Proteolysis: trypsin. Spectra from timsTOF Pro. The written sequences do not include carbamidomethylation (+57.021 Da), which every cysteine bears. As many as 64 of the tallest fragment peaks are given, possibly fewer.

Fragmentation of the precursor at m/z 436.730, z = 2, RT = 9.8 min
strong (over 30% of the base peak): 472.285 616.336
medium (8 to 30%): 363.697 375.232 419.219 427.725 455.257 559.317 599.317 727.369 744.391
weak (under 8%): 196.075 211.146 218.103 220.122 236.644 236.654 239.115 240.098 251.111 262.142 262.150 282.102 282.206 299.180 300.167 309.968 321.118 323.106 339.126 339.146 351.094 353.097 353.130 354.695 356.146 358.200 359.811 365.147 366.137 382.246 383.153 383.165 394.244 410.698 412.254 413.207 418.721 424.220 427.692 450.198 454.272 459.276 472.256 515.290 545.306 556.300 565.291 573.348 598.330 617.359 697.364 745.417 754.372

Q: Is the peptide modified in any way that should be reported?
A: None to report.

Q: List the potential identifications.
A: QQGSPLSR (99%)

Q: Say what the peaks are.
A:
- y4 2+, 236.644
- b2-H2O, 239.115
- b2-NH3, 240.098
- y2, 262.150
- y7-H2O 2+, 363.697
- y3, 375.232
- b4-H2O, 383.165
- precursor-H2O 2+, 427.725
- y4-H2O, 454.272
- y4-NH3, 455.257
- y4, 472.285
- y5, 559.317
- y6-H2O, 598.330
- y6-NH3, 599.317
- y6, 616.336
- y7-NH3, 727.369
- y7, 744.391

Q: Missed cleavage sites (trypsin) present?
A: It has none.

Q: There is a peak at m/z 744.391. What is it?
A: The ion y7 gives the peak at m/z 744.391; it corresponds to the last 7 residues (QGSPLSR), charge 1+.

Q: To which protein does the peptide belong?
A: ARF GTPase-activating protein GIT2 (Git2, Q66H91), residues 357 to 364.